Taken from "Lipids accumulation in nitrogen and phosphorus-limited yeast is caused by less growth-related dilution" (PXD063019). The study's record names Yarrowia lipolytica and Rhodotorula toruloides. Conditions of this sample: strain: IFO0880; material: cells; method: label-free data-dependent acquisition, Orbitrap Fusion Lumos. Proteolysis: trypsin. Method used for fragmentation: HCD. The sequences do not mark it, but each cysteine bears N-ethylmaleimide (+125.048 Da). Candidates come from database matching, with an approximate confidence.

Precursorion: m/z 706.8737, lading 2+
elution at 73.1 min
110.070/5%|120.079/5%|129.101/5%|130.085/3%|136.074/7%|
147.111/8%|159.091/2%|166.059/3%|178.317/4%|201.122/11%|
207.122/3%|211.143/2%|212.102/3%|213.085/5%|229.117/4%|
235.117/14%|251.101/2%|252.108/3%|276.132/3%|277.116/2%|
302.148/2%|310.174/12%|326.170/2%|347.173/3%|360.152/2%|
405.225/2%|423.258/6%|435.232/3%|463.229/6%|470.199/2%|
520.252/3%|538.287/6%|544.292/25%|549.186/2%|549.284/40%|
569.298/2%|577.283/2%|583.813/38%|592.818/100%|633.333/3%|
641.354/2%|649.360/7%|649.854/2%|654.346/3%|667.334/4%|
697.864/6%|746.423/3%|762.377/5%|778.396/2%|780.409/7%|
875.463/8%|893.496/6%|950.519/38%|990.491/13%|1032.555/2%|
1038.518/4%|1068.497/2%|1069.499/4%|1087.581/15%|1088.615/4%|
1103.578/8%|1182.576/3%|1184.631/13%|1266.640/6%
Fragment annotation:
147.111 y1 +K
310.174 y2 +Y
423.258 y3 +I
538.287 y4 +D
667.334 y5 +E
780.409 y6 +L
893.496 y7 +L
950.519 y8 +G
1087.581 y9 +H
544.292 y9 2+
1184.631 y10 +P
592.818 y10 2+
649.360 y11 2+ +L
229.117 b2 +DL
326.170 b3 +P
463.229 b4 +H
520.252 b5 +G
633.333 b6 +L
746.423 b7 +L
875.463 b8 +E
990.491 b9 +D
1103.578 b10 +I
1266.640 b11 +Y
129.101 y1-H2O
130.085 y1-NH3
583.813 y10-H2O 2+
201.122 a2
435.232 a4
697.864 parent-H2O 2+
207.122 int. PH-CO
211.143 int. LP
235.117 int. PH
405.225 int. LPHG
110.070 immonium H
136.074 immonium Y
Rank 1: DLPHGLLEDIYK, high
Modifications: none; Theoretical neutral mass: 1411.7347 Da; Intensity explained: 77%; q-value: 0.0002; Observed mass: 1411.733 Da; Peptide ends: one end was not made by the enzyme; Residues the ladder does not order: none